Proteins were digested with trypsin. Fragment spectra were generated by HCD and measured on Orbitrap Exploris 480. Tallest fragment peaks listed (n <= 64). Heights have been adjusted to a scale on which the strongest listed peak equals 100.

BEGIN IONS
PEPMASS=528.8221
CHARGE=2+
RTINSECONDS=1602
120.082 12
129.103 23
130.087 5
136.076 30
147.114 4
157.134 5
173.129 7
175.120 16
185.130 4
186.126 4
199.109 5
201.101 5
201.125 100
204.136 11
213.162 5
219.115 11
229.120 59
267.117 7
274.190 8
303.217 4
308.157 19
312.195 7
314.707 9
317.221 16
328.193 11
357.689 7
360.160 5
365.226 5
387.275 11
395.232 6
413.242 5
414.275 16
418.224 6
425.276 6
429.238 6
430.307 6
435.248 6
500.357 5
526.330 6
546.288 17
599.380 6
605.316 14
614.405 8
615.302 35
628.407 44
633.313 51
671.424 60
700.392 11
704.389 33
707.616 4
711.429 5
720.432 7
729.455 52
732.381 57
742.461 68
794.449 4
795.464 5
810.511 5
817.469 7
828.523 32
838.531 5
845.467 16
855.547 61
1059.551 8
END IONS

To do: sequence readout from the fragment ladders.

The neutral mass of the precursor (m/z 528.8221, 2+) is 1055.630 Da.

y series, C-terminal residue first, counted from water plus a proton (19.018):
y1 147.114: +128.096 = K
y2 204.136: +57.022 = G
y3 317.221: +113.085 = L/I
y4 430.307: +113.086 = L/I
y6 628.407: +198.100 = a gap that fits P + T (order open)
y7 729.455: +101.048 = T
y8 828.523: +99.068 = V
Subtract the last y ion from the whole peptide (MH+): 228.11 = a gap that fits D + L/I, or E + V (order open)

With a proton (1.007) as the starting point, the b ladder from the N-terminus reads:
b2 229.120: +228.113 = a gap that fits D + L/I, or E + V, or M + P (order open)
b3 328.193: +99.073 = V
b4 429.238: +101.045 = T

These singly charged ions give only part of the sequence: (228.113 Da)VT(198.100 Da)LLGK. L stands for leucine or isoleucine, which have the same mass.

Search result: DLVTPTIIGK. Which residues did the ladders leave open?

DL weighs 228.111, for the gap of 228.113.
PT weighs 198.100, for the gap of 198.100.
Calculated mass 1055.623 Da; observed 1055.630 Da.

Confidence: 0.99
Fragment annotation: 129.103 y1-H2O, 130.087 y1-NH3, 147.114 y1, 186.126 y2-H2O, 201.125 a2, 204.136 y2, 229.120 b2, 312.195 int(PTI), 314.707 y6++, 317.221 y3, 328.193 b3, 413.242 int(TPTI), 425.276 int(PTII), 429.238 b4, 430.307 y4, 628.407 y6, 729.455 y7, 810.511 y8-H2O, 828.523 y8
Looks chimeric with: RFGGQSVLAGNILVR [z=3] - 175.120 y1, 274.190 y2, 387.275 y3, 418.224 b4, 500.357 y4, 614.405 y5, 633.313 b6, 671.424 y6, 732.381 b7, 742.461 y7, 845.467 b8, 855.547 y8